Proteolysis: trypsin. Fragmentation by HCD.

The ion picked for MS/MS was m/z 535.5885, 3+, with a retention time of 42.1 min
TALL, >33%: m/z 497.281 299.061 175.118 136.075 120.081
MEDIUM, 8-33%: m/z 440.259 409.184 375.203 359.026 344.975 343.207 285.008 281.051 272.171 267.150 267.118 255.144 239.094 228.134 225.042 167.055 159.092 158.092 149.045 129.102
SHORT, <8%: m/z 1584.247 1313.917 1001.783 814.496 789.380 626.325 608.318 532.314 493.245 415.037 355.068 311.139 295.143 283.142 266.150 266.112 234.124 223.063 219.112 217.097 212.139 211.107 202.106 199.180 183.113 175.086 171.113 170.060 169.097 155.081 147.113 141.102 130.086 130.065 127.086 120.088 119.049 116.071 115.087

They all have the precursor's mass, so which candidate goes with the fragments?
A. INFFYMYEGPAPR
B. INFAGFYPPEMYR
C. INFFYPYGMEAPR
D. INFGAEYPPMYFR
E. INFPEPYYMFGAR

Answer: A (INFFYMYEGPAPR). Counting the matched b and y ions gives 9 for A, 3 for B, 5 for C, 3 for D and 3 for E.

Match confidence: very high
Marked peaks: {"120.081": "Imm-F", "127.086": "internal-GP-CO", "136.075": "Imm-Y", "141.102": "internal-PA-CO", "155.081": "internal-GP", "158.092": "y1-NH3", "169.097": "internal-PA", "175.118": "y1", "211.107": "b2-NH3", "228.134": "b2", "255.144": "y2-NH3", "266.150": "internal-PAP", "267.150": "internal-FF-CO", "272.171": "y2", "283.142": "internal-FY-CO", "295.143": "internal-FF", "311.139": "internal-FY", "343.207": "y3", "375.203": "b3", "409.184": "internal-NFF", "440.259": "y4", "497.281": "y5", "608.318": "y6-H2O", "626.325": "y6", "789.380": "y7"}